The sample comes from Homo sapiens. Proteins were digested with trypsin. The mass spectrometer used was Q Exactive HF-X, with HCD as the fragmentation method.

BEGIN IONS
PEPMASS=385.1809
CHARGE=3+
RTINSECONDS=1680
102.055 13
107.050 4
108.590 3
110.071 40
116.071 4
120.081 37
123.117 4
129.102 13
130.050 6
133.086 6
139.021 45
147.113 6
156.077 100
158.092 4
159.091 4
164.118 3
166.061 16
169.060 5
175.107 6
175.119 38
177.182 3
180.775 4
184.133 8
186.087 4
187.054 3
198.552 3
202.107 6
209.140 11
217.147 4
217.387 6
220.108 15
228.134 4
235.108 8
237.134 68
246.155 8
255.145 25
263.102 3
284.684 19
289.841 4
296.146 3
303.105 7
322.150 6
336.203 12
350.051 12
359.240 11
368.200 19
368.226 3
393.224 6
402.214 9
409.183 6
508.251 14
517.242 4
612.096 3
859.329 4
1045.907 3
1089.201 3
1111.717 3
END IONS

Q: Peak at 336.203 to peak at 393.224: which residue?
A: Difference 57.021, in line with glycine (G) (residue mass 57.021).

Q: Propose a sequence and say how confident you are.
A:
- VHVGDEDFVH [99%]

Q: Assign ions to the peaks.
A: 156.077 -> y_1 | 255.145 -> y_2 | 402.214 -> y_3 | 517.242 -> y_4 | 237.134 -> b_2 | 336.203 -> b_3 | 393.224 -> b_4 | 508.251 -> b_5 | 209.140 -> a_2 | 235.108 -> int DF-CO | 263.102 -> int DF | 409.183 -> int HVGD | 102.055 -> immonium E | 110.071 -> immonium H | 120.081 -> immonium F